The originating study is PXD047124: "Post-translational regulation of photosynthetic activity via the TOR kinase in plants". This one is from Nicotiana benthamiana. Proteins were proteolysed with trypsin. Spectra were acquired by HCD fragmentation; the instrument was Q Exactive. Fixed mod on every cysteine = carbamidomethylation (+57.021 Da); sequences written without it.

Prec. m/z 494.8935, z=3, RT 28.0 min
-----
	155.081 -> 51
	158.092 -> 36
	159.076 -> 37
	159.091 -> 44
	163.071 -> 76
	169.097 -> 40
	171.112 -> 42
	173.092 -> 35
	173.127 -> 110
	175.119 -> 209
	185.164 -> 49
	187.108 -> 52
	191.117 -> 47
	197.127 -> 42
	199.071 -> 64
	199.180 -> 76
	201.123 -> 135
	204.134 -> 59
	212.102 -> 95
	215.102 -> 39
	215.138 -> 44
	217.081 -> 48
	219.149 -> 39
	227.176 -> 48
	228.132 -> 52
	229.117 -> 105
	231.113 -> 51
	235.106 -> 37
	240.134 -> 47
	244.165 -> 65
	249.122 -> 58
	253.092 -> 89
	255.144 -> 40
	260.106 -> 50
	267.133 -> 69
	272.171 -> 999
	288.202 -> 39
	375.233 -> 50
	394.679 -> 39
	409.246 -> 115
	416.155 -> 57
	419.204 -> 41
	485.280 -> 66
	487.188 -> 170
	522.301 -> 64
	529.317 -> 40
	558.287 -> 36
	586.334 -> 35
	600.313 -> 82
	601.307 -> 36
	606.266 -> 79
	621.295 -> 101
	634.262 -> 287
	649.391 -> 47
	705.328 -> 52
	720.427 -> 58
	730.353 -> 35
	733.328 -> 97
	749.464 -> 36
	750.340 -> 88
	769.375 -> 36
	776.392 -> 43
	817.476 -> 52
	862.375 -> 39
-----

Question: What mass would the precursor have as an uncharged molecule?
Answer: 1481.659 Da, which is the difference m/z − 1.00728 multiplied by 3.

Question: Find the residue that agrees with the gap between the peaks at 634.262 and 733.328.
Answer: Difference 99.066, in line with valine (V) (residue mass 99.068).

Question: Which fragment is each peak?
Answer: y1 (175.12), y2 (272.17), y5 (621.30), y6 (750.34), b2 (253.09), b3 (416.16), b4 (487.19), b5 (634.26), b6 (733.33), b7 (862.38), y1-NH3 (158.09), y2-NH3 (255.14), a5 (606.27), int VE-CO (201.12), int VE (229.12), int YA (235.11)

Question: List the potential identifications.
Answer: HDYAFVEFSDPR
Match probability: 0.99

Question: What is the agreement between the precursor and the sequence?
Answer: By calculation the m/z is 494.8931, which means an error of +0.8 ppm.